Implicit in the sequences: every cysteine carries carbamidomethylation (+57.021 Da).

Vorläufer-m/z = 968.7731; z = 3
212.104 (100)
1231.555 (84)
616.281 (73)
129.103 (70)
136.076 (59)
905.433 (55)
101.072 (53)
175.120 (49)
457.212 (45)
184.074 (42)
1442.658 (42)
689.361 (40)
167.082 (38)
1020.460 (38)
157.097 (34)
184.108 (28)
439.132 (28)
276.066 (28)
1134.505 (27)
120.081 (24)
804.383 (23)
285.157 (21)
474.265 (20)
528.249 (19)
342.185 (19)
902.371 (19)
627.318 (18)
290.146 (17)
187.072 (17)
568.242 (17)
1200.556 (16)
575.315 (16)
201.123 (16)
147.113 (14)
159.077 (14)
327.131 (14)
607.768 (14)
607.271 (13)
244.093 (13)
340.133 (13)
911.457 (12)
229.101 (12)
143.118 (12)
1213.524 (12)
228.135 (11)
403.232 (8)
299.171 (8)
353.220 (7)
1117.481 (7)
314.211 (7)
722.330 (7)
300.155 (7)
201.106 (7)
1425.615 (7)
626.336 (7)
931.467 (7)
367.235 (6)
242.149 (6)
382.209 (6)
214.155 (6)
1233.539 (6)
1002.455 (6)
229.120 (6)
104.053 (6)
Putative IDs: {"GVQPMLDAVCDYLPNPNDTDNTALDR": "99%"}
PTMs: only the fixed ones; Elemental formula: C121H190N34O45S2; Precursor mass error: -3.1 ppm; Share of listed intensity explained: 80%; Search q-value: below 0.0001; Source protein: Elongation factor G, mitochondrial (mef1, Q7SH14); Position in protein: 369-394; Taxon: Neurospora crassa; Measured neutral mass: 2903.297 Da
Peaks accounted for: 101.072 (immonium Q), 104.053 (immonium M), 129.103 (a2), 136.076 (immonium Y), 157.097 (b2), 159.077 (int DA-CO), 175.120 (y1), 184.108 (int PN-CO), 187.072 (int DA), 201.106 (int PM-CO), 212.104 (int PN), 228.135 (int VQ), 229.101 (int PM), 229.120 (y4-NH3++), 276.066 (int CD), 285.157 (b3), 290.146 (y2), 300.155 (int LDA), 327.131 (int PND), 342.185 (int PML), 382.209 (b4), 403.232 (y3), 439.132 (int CDY), 457.212 (int PMLD), 474.265 (y4), 528.249 (int PMLDA), 575.315 (y5), 607.271 (y11-H2O++), 607.768 (y11-NH3++), 616.281 (y11++), 626.336 (b6), 627.318 (int PMLDAV), 689.361 (y6), 804.383 (y7), 905.433 (y8), 911.457 (b9), 1002.455 (y9-H2O), 1020.460 (y9), 1117.481 (y10-NH3), 1134.505 (y10), 1231.555 (y11), 1425.615 (y13-NH3), 1442.658 (y13)

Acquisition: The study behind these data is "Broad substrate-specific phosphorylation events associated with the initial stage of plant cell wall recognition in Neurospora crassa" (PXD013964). The material is from Neurospora crassa. Experimental condition: strain: FGSC 2489; genotype: wild type; medium: Vogel's salts, pre-grown on 2% sucrose; treatment: D-xylose; dose: 2 mM; time: 2 minute. Digested with trypsin. Acquisition instrument: Q Exactive.